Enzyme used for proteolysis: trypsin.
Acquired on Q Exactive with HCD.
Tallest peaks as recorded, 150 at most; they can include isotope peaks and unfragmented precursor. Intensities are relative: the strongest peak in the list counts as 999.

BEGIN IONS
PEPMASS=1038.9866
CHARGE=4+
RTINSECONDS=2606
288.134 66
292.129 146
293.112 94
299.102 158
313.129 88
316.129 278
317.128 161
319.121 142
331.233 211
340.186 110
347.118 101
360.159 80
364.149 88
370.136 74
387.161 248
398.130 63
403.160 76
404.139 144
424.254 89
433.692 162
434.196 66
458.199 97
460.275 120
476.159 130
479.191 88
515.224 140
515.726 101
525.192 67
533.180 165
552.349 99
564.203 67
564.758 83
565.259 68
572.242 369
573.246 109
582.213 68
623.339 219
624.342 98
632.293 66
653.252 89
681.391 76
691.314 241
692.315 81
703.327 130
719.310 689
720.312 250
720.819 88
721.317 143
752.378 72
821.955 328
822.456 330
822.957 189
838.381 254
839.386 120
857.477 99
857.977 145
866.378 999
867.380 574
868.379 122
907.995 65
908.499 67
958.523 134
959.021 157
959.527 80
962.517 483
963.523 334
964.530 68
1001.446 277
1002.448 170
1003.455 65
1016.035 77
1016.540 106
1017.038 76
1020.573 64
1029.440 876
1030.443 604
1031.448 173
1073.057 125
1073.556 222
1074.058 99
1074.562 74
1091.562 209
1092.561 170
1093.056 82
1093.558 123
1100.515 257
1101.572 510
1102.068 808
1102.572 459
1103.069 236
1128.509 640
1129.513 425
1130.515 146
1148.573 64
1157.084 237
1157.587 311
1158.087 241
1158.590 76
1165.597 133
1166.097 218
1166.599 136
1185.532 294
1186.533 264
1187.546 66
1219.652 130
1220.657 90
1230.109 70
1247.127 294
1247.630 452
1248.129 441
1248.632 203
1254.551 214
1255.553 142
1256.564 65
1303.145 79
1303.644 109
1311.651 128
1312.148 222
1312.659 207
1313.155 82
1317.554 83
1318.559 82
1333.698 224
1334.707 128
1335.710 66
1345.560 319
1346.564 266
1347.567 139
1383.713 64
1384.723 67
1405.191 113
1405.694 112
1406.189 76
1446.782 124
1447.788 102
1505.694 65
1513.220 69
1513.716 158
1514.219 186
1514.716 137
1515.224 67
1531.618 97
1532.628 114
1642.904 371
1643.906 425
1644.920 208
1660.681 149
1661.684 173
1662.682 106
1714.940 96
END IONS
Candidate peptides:
  RDDANFFYVGC[+57.0215]WEYQGNDTTAPVLNKEPLEYEAIK: 99%
Explained intensity: 91%; Bond coverage: 28 of 34; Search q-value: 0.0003; Measured neutral mass: 4151.917 Da
Annotation: int(WE-CO) 288.134, int(YQ) 292.129, int(EY) 293.112, int(WE) 316.129, int(VGC[+57.0215]) 317.128, int(C[+57.0215]W-CO) 319.121, y3 331.233, int(EPL) 340.186, int(C[+57.0215]W) 347.118, b6(2+) 360.159, int(YEA) 364.149, b3-NH3 370.136, b3 387.161, int(GC[+57.0215]W) 404.139, int(PVLN) 424.254, b7(2+) 433.692, b7(2+) iso1 434.196, b4 458.199, y4 460.275, int(C[+57.0215]WE) 476.159, int(WEY) 479.191, b8(2+) 515.224, b8(2+) iso1 515.726, int(GC[+57.0215]WE) 533.180, int(PVLNK) 552.349, b9(2+) 564.758, b9(2+) iso1 565.259, b5 572.242, b5 iso1 573.246, y5 623.339, y5 iso1 624.342, int(PLEYE) 632.293, int(PVLNKE) 681.391, a6 691.314, a6 iso1 692.315, int(PLEYEA) 703.327, b6 719.310, b6 iso1 720.312, b6 iso2 721.317, y6 752.378, y14(2+) 821.955, y14(2+) iso1 822.456, y14(2+) iso2 822.957, a7 838.381, a7 iso1 839.386, y15(2+) 857.477, y15(2+) iso1 857.977, b7 866.378, b7 iso1 867.380, b7 iso2 868.379, y16(2+) 907.995, y16(2+) iso1 908.499, y17(2+) 958.523, y17(2+) iso1 959.021, y17(2+) iso2 959.527, y8 962.517, y8 iso1 963.523, y8 iso2 964.530, a8 1001.446, a8 iso1 1002.448, a8 iso2 1003.455, y18(2+) 1016.035, y18(2+) iso1 1016.540, y18(2+) iso2 1017.038, b8 1029.440, b8 iso1 1030.443, b8 iso2 1031.448, y19(2+) 1073.057, y9-H2O 1073.556, y9-H2O iso1 1074.562, y9 1091.562, y9 iso1 1092.561, y9 iso2 1093.558, a9 1100.515, y20(2+) 1101.572, y20(2+) iso1 1102.068, y20(2+) iso2 1102.572, y20(2+) iso3 1103.069, b9 1128.509, b9 iso1 1129.513, b9 iso2 1130.515, y21-NH3(2+) 1157.084, y21-NH3(2+) iso1 1157.587, y21-NH3(2+) iso2 1158.087, y21-NH3(2+) iso3 1158.590, y21(2+) 1165.597, y21(2+) iso1 1166.097, y21(2+) iso2 1166.599, b10 1185.532, b10 iso1 1186.533, b10 iso2 1187.546, y10 1219.652, y10 iso1 1220.657, y22(2+) 1247.127, y22(2+) iso1 1247.630, y22(2+) iso2 1248.129, y22(2+) iso3 1248.632, y23-NH3(2+) 1303.145, y23-NH3(2+) iso1 1303.644, y23(2+) 1311.651, y23(2+) iso1 1312.148, y23(2+) iso2 1312.659, y23(2+) iso3 1313.155, y11 1333.698, y11 iso1 1334.707, y11 iso2 1335.710, b11 1345.560, b11 iso1 1346.564, b11 iso2 1347.567, y12 1446.782, y12 iso1 1447.788, y26(2+) 1513.220, y26(2+) iso1 1513.716, y26(2+) iso2 1514.219, y26(2+) iso3 1514.716, y14 1642.904, y14 iso1 1643.906, y14 iso2 1644.920, b13 1660.681, b13 iso1 1661.684, b13 iso2 1662.682